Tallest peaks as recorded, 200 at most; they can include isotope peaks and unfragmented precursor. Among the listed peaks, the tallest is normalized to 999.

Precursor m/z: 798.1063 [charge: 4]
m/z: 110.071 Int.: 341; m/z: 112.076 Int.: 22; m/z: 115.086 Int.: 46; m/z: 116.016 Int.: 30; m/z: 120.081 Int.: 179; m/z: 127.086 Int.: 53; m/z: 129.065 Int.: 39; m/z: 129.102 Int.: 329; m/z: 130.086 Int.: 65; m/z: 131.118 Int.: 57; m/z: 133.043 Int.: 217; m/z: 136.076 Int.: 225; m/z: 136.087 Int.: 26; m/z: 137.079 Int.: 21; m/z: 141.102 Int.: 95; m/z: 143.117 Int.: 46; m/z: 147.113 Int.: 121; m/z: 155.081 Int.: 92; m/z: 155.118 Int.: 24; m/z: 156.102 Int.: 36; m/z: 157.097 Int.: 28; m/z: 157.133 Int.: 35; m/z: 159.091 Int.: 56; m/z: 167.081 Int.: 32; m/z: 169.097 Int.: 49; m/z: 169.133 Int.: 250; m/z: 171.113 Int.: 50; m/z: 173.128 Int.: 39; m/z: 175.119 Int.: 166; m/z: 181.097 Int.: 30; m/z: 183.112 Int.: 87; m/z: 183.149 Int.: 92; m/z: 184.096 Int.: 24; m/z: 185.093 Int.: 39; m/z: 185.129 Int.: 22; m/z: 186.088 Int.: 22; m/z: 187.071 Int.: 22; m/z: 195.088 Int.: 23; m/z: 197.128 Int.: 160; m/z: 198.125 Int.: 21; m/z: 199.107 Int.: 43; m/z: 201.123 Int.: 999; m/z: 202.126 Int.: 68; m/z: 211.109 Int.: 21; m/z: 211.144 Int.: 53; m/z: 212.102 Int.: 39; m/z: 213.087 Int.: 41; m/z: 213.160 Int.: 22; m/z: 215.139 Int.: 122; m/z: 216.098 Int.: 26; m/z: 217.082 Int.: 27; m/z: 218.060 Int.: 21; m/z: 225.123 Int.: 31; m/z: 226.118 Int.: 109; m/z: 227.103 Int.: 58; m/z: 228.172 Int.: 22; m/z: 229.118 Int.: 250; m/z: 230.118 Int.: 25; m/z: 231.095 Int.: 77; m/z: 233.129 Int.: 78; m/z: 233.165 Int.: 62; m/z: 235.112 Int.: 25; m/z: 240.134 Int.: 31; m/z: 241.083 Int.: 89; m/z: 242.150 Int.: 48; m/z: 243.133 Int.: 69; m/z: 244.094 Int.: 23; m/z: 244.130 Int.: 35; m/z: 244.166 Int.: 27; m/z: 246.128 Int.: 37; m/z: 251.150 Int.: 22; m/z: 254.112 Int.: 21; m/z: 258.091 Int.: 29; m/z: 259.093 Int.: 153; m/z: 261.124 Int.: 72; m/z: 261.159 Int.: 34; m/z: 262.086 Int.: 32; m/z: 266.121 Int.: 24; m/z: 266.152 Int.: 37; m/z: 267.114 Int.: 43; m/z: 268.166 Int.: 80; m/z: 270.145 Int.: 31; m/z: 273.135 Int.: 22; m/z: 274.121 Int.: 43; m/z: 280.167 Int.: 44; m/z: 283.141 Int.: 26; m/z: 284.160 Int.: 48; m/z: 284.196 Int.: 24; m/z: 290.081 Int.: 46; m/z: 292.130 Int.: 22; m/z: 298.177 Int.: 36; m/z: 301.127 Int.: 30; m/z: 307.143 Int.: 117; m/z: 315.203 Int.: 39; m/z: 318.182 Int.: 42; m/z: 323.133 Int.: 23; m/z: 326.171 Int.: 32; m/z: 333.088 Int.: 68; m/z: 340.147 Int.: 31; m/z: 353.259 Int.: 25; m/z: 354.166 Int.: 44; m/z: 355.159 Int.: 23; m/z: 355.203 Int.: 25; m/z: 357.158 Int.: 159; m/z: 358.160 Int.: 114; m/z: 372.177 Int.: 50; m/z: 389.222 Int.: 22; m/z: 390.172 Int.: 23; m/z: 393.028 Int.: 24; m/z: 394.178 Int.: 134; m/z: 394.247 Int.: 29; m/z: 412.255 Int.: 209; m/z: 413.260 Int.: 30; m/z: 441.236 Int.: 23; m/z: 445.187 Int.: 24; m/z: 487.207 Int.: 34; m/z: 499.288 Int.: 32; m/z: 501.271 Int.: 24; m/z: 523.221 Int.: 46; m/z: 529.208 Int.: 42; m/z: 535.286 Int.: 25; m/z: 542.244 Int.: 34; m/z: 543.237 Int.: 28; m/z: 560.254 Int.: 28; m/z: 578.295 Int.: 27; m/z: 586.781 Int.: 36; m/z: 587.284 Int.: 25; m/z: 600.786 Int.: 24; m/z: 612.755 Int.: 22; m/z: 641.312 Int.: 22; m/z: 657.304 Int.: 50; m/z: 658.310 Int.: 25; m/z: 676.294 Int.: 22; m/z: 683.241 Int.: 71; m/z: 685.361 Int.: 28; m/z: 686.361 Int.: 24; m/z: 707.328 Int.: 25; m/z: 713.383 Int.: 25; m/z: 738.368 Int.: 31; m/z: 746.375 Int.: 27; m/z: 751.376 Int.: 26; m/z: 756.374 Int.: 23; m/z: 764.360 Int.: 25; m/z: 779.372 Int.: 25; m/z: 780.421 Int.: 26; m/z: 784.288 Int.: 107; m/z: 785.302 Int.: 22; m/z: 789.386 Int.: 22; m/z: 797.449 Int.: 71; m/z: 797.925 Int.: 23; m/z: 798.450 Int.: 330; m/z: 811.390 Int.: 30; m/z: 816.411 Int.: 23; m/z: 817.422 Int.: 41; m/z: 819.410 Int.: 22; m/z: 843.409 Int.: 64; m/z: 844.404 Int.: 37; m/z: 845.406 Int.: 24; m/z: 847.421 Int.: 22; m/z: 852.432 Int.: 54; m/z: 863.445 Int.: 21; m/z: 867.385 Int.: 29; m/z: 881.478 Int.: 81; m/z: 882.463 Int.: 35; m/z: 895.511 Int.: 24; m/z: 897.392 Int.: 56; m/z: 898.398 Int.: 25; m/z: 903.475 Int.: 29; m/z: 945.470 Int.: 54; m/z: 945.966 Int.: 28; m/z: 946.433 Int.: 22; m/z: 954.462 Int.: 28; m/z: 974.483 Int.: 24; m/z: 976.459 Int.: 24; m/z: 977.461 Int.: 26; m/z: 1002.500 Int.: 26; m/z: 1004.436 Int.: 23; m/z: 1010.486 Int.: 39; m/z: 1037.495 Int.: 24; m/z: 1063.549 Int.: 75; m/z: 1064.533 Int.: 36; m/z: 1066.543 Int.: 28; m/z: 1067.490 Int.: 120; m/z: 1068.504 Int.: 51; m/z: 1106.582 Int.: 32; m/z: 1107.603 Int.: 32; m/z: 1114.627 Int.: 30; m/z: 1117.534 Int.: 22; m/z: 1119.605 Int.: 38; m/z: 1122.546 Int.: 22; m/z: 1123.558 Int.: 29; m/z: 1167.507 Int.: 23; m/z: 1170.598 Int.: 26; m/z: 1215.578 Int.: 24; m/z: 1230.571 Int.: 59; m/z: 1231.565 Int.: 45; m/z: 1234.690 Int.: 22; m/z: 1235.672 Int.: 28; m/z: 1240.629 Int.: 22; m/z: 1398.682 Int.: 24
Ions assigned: 147.113: y1 +K, 307.143: y2 +C(+57.02), 394.178: y3 +S, 523.221: y4 +E, 683.241: y5 +C(+57.02), 784.288: y6 +T, 897.392: y7 +L, 1010.486: y8 +L, 1067.490: y9 +G, 1230.571: y10 +Y, 1037.495: y18²⁺, 229.118: b2 +DL, 487.207: b4 +EE, 129.102: y1-H2O, 130.086: y1-NH3, 211.109: b2-H2O, 340.147: b3-H2O, 201.123: a2, 226.118: int VSG-H2O, 244.130: int VSG, 284.196: int GLL, 315.203: int KVS, 333.088: int C(+57.02)GD, 354.166: int LEE-H2O, 357.158: int C(+57.02)PV, 372.177: int LEE, 445.187: int SGYH, 529.208: int PVC(+57.02)GD, 657.304: int PVC(+57.02)GDK, 110.071: imm. H, 133.043: imm. C(cam), 136.076: imm. Y, 137.079: imm. Y 13C, 202.126: a2 13C, 658.310: int PVC(+57.02)GDK 13C, 898.398: y7 13C, 1231.565: y10 13C
Peptide: DLEELC(+57.02)PVC(+57.02)GDKVSGYHYGLLTC(+57.02)ESC(+57.02)K [good]
Modified residues: carbamidomethylation on C6, carbamidomethylation on C9, carbamidomethylation on C23 and carbamidomethylation on C26
Mass error: +1.2 ppm
Matched intensity: 37%
Cleavages seen: 13 of 26
Observed mass: 3188.396 Da

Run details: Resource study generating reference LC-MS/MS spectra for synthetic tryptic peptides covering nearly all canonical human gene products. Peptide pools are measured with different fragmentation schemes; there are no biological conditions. Tandem mass spectra were obtained by HCD. Source: synthetic peptides.